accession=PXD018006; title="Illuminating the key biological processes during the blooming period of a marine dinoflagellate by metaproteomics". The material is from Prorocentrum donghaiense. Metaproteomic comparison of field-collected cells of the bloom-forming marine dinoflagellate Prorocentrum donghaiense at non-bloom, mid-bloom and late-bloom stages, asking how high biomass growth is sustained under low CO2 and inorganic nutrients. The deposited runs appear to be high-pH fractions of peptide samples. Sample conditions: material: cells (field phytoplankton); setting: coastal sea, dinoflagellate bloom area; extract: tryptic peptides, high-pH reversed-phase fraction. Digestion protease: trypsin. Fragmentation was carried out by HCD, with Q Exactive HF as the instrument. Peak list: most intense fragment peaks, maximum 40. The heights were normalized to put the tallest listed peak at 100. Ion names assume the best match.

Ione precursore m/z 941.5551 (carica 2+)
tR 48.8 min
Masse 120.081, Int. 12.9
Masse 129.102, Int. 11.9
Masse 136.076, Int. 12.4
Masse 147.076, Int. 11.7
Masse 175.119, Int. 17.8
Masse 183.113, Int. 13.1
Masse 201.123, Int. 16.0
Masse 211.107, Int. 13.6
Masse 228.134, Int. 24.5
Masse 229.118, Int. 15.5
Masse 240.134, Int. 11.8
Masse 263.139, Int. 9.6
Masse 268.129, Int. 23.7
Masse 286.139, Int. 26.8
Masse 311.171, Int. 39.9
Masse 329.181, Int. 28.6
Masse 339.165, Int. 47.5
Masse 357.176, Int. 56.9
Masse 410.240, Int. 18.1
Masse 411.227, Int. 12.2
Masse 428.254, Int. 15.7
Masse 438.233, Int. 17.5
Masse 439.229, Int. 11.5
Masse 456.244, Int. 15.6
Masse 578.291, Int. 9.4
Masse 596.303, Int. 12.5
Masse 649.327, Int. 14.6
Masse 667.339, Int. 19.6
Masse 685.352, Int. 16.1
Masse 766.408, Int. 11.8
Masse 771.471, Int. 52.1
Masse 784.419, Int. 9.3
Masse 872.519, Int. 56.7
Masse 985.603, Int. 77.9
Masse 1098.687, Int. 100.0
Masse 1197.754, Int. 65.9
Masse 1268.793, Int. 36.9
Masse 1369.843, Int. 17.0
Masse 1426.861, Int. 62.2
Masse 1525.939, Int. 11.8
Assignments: 175.12 [y1], 771.47 [y7], 872.52 [y8], 985.60 [y9], 1098.69 [y10], 1197.75 [y11], 1268.79 [y12], 1369.84 [y13], 1426.86 [y14], 1525.94 [y15], 229.12 [b2], 286.14 [b3], 357.18 [b4], 456.24 [b5], 685.35 [b8], 784.42 [b9], 211.11 [b2-H2O], 268.13 [b3-H2O], 339.17 [b4-H2O], 438.23 [b5-H2O], 596.30 [b7-H2O], 667.34 [b8-H2O], 766.41 [b9-H2O], 201.12 [a2], 329.18 [a4], 228.13 [internal-VGA]
Putative IDs:
#1 EVGAVGTAVIITPIATITR	almost certain
Calculated monoisotopic mass: 1881.0935 Da | Residues whose order the peaks leave open: E1-V2, P13-T18